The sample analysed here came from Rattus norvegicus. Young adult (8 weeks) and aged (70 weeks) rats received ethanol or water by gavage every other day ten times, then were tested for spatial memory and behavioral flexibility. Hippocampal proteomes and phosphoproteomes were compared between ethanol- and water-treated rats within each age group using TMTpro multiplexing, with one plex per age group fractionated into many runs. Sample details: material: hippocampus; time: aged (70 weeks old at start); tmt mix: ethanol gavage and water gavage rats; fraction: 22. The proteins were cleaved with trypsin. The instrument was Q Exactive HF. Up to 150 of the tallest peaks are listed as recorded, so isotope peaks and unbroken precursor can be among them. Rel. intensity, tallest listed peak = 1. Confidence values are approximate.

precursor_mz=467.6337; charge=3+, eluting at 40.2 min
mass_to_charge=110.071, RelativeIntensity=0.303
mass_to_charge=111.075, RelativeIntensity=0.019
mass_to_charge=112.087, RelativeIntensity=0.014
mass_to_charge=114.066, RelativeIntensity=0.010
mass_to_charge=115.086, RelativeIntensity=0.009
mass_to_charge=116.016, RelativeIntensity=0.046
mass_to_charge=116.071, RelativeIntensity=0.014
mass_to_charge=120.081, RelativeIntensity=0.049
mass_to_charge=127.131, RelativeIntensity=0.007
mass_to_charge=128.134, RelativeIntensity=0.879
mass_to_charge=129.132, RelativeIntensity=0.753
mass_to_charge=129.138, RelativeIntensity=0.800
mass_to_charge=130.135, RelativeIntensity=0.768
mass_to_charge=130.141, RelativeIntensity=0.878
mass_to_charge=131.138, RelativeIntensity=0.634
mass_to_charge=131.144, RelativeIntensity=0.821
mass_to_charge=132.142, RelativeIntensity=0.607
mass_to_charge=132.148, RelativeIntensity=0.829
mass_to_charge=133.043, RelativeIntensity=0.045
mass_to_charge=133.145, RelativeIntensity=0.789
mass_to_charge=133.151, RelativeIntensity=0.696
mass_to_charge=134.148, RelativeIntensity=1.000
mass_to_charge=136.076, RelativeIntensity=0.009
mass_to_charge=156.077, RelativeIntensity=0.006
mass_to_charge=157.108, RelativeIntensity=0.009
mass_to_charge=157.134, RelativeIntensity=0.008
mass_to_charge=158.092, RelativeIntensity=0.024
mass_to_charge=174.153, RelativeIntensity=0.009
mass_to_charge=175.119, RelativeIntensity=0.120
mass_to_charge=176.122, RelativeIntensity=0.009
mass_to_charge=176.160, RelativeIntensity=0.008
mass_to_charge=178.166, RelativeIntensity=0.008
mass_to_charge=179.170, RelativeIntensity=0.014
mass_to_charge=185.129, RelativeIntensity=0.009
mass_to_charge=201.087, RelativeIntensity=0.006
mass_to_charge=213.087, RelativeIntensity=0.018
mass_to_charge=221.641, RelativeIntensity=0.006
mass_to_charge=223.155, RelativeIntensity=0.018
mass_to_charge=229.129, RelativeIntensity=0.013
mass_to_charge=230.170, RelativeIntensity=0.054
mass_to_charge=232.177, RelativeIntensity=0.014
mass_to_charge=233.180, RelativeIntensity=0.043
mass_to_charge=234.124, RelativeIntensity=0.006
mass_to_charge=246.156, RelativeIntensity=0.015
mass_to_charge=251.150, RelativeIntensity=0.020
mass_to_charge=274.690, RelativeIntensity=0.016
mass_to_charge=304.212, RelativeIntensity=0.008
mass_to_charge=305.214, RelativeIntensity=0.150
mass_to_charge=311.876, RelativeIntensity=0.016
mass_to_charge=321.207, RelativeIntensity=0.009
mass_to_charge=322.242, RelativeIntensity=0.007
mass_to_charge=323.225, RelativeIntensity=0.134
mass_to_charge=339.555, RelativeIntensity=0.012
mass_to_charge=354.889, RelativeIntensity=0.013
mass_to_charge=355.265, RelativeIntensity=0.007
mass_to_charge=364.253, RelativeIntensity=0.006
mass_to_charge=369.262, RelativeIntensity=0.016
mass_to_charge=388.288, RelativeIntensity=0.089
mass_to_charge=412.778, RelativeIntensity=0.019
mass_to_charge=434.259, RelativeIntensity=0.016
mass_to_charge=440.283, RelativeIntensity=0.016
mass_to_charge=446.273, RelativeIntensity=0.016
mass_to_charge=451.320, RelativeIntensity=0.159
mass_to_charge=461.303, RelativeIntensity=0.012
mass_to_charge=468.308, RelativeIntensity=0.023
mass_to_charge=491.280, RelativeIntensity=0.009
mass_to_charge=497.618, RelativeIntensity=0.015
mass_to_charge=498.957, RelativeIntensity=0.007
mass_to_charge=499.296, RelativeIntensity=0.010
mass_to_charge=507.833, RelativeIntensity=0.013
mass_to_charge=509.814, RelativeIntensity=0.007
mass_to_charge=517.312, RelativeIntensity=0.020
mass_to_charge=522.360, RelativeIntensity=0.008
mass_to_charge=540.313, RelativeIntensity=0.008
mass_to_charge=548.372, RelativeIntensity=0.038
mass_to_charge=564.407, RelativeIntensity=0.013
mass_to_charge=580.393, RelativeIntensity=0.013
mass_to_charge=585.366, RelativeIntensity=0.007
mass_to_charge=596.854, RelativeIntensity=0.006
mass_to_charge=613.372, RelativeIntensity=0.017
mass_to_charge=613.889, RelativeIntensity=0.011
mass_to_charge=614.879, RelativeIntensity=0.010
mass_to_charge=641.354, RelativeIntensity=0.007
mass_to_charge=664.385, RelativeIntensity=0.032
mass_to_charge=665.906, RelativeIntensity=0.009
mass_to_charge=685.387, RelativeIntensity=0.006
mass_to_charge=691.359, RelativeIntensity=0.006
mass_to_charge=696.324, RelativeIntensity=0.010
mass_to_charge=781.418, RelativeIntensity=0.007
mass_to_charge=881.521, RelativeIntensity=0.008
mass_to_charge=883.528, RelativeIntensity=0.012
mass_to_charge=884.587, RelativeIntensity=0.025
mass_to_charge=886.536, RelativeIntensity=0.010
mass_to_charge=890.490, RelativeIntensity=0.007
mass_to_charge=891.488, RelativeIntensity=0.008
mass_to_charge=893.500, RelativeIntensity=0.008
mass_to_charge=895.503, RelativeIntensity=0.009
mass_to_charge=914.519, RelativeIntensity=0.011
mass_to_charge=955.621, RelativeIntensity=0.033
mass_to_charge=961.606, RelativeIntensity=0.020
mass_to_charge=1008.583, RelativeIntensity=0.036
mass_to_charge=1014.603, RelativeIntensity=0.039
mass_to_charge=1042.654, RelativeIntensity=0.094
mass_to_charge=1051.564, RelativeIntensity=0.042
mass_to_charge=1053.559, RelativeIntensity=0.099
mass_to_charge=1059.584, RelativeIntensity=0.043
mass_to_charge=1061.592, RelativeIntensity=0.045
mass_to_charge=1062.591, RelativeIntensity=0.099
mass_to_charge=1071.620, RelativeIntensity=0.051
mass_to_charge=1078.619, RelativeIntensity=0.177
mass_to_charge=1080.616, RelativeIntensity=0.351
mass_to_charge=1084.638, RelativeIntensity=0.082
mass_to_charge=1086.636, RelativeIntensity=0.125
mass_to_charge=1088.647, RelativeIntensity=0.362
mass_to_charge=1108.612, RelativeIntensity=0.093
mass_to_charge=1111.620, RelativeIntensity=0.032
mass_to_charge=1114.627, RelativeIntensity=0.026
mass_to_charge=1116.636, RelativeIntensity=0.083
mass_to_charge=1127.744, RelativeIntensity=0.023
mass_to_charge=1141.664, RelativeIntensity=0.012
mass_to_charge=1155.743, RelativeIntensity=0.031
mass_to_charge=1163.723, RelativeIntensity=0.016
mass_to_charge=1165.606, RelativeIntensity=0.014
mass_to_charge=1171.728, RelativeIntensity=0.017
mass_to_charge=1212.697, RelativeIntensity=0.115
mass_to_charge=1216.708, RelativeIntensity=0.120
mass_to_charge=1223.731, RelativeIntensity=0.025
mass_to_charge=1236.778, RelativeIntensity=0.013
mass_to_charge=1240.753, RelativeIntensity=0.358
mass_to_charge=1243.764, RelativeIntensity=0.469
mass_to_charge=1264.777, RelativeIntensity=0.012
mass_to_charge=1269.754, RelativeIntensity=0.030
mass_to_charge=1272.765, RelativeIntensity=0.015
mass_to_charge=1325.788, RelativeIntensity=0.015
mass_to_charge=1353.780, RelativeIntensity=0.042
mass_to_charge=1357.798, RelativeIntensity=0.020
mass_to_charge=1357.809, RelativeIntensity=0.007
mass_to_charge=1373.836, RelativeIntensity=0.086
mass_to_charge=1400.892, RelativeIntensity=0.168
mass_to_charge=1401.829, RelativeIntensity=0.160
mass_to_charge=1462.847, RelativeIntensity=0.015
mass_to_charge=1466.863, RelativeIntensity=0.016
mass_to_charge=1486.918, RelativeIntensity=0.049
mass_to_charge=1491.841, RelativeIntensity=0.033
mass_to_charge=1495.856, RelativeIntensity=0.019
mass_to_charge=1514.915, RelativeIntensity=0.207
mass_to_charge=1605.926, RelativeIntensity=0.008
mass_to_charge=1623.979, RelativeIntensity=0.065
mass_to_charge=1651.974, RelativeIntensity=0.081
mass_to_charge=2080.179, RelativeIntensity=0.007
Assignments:
175.119  y1 +R
246.156  y2 +A
446.273  y4 +SI
517.312  y5 +A
369.262  b1++ +[TMTpro]-K[TMTpro]
884.587  b2 +F
955.621  b3 +A
1042.654  b4 +S
1155.743  b5 +I
613.889  b6++ +A
157.108  y1-H2O
158.092  y1-NH3
229.129  y2-NH3
499.296  y5-H2O
1127.744  a5
1400.892  p
112.087  immonium R-NH3
120.081  immonium F
305.214  intact tag
127.131  reporter
128.134  reporter
129.132  reporter
129.138  reporter
130.135  reporter
130.141  reporter
131.138  reporter
131.144  reporter
132.142  reporter
132.148  reporter
133.145  reporter
133.151  reporter
134.148  reporter
176.122  y1 isotope
First choice: [TMTpro]-K[TMTpro]FASIAR
Match confidence: 90%
Could also be: none found
Formula: C52[13C]14H111N13[15N]4O15
Calculated mass: 1399.8797 Da
Precursor mass error: -0.3 ppm
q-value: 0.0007
Source protein: Muscarinic acetylcholine receptor M4 (Chrm4, P08485)
Residues: 375-381
Precursor neutral mass: 1399.879 Da
Stretches of unproven order: none